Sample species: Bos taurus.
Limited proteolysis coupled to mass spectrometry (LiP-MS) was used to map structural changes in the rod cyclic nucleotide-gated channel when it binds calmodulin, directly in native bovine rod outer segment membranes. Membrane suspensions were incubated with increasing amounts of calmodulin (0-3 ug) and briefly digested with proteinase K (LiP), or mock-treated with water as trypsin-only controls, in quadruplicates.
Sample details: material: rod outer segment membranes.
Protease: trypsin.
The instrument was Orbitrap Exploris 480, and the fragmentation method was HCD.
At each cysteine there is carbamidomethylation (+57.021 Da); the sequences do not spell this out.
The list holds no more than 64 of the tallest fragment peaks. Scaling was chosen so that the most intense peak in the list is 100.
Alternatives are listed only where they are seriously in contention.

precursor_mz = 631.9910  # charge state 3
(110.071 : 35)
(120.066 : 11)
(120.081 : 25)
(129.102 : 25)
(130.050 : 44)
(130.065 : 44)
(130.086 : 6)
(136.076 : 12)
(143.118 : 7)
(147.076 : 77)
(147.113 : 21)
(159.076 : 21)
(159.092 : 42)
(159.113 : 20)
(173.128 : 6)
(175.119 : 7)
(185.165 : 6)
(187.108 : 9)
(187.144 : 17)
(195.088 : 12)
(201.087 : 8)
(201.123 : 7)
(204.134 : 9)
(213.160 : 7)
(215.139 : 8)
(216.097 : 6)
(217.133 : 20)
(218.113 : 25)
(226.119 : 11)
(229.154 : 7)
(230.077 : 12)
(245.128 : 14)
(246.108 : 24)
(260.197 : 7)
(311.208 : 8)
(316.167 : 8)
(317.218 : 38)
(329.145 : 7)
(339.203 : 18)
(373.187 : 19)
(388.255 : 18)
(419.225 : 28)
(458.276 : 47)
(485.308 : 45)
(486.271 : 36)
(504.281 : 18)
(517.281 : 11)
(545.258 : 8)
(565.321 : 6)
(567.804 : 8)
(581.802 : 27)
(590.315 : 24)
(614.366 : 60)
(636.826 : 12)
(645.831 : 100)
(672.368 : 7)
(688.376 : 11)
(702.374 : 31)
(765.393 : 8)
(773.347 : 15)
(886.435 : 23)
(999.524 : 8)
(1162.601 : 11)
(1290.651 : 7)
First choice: HGTLRPGVTNEQLWSAQ [0.99]
Elemental formula: C82H128N26O26
Theoretical neutral mass: 1892.9493 Da
Error: +1.0 ppm
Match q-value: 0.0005
From protein: Sideroflexin 5 (SFXN5, Q148F5)
Organism: Bos taurus
Measured neutral mass: 1892.951 Da
Fragment ions: Imm-H (110.07), y1-NH3 (130.05), y1 (147.08), Imm-W (159.09), b2 (195.09), y2-NH3 (201.09), y2 (218.11), b10++ (517.28), b5 (565.32), b11++ (581.80), b12-H2O++ (636.83), b12++ (645.83), b13++ (702.37), b11 (1162.60), b12 (1290.65)